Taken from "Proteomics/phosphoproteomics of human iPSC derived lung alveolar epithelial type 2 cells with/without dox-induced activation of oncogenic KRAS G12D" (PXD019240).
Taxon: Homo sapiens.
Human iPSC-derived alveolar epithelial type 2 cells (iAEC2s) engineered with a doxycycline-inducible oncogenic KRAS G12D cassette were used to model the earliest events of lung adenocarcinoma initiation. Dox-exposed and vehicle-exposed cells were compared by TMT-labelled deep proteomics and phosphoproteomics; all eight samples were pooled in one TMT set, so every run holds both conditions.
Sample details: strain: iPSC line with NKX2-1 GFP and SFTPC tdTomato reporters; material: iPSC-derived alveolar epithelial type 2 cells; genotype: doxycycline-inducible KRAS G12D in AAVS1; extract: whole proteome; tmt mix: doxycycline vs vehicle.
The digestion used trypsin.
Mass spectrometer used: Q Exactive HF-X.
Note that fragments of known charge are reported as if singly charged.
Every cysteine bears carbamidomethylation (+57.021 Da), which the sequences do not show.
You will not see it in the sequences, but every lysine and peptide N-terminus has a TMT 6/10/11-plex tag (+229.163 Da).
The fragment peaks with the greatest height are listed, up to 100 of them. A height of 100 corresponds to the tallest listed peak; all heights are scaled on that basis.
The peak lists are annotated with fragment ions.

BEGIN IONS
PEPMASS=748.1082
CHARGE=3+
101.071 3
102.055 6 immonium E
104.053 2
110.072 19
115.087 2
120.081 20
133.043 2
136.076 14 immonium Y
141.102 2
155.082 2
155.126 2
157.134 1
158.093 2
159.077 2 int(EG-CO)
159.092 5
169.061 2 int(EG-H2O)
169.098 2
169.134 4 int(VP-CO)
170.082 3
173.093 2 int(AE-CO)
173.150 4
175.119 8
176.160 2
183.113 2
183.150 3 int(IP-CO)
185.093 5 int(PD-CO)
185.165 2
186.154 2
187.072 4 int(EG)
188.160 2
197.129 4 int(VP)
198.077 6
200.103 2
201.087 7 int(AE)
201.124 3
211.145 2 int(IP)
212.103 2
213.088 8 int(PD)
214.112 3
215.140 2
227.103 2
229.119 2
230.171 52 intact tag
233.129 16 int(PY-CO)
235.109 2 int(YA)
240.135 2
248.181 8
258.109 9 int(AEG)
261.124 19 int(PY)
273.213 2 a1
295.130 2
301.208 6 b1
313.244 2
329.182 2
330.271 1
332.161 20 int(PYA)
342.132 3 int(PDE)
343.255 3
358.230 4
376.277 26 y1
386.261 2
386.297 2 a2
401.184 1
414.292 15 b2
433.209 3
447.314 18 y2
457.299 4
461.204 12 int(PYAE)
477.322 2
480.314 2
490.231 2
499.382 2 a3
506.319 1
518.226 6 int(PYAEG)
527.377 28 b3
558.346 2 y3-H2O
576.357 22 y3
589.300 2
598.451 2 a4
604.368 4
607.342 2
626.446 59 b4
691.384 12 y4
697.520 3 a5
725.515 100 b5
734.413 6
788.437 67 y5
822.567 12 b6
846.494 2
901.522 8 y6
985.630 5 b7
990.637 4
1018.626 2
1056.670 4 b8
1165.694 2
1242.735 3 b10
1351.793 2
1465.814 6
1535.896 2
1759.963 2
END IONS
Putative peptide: ALIVVPYAEGVIPDEAK 99%
Modified residues: only the fixed ones; Elemental formula: C99[13C]8H174N20[15N]2O29; Source protein: Serine/arginine-rich splicing factor 11 (SRSF11, Q05519); Location: 104-120; Measured neutral mass: 2241.303 Da; Residues the ladder does not order: E9-G10